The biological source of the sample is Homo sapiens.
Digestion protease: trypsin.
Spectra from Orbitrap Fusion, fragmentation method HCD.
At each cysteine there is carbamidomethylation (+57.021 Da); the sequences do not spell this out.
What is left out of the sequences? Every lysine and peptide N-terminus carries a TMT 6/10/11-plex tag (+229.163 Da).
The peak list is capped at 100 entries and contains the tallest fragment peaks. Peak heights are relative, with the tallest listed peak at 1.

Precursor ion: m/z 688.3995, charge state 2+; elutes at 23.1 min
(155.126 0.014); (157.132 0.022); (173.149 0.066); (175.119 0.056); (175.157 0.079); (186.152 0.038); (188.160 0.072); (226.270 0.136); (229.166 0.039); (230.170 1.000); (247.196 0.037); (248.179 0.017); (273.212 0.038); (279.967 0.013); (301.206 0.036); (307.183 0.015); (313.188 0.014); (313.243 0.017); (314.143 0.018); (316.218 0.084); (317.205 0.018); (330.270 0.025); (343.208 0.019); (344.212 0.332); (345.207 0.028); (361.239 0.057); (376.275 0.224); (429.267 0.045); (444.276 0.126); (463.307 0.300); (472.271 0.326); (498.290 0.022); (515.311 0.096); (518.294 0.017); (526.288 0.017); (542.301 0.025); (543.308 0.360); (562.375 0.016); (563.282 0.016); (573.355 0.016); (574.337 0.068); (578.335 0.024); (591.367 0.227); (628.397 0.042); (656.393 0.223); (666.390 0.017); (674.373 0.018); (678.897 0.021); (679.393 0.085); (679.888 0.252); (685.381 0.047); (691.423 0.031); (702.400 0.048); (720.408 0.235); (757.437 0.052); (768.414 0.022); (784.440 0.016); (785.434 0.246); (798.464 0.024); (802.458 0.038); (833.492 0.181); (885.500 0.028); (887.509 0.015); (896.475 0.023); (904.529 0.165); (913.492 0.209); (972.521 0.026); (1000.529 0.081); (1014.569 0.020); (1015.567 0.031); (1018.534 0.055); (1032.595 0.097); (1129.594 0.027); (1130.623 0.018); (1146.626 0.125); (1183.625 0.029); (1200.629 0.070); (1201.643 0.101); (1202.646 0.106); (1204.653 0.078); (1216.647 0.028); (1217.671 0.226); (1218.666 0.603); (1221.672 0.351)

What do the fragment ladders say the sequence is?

Taking the precursor at m/z 688.3995 with its charge of 2+, we get a neutral mass of 1374.784 Da.

y series (read from the C-terminus; start 19.018, water plus a proton):
y1 376.275: +357.257 = K(+229.16)
y2 463.307: +87.032 = S
y3 591.367: +128.060 = Q
y4 720.408: +129.041 = E
y5 833.492: +113.084 = L/I
y6 904.529: +71.037 = A
y7 1032.595: +128.066 = Q
Going from the last y ion to the whole peptide (MH+): 343.20 = N with the terminal +229.16

Reading from the N-terminal end, the b series starts at a proton (1.007):
b1 344.212: +343.205 = N with the terminal +229.16
b2 472.271: +128.059 = Q
b3 543.308: +71.037 = A
b4 656.393: +113.085 = L/I
b5 785.434: +129.041 = E
b6 913.492: +128.058 = Q
b7 1000.529: +87.037 = S
Whole peptide (MH+, less water) minus the last b ion: 357.25 = K(+229.16)

The peptide comes out as NQALEQSK, calculated mass 1374.787 Da. The ladders do not distinguish L from I.

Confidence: secure, 99%
Ions assigned: 230.170 (whole tag) | 313.188 (int QAL) | 316.218 (a1) | 344.212 (b1) | 376.275 (y1) | 444.276 (a2) | 463.307 (y2) | 472.271 (b2) | 515.311 (a3) | 543.308 (b3) | 573.355 (y3-18) | 574.337 (y3-17) | 591.367 (y3) | 628.397 (a4) | 656.393 (b4) | 679.393 (prec-18^2) | 679.888 (prec-17^2) | 702.400 (y4-18) | 720.408 (y4) | 757.437 (a5) | 768.414 (b5-17) | 785.434 (b5) | 833.492 (y5) | 885.500 (a6) | 887.509 (y6-17) | 904.529 (y6) | 913.492 (b6) | 1000.529 (b7) | 1014.569 (y7-18) | 1015.567 (y7-17) | 1032.595 (y7)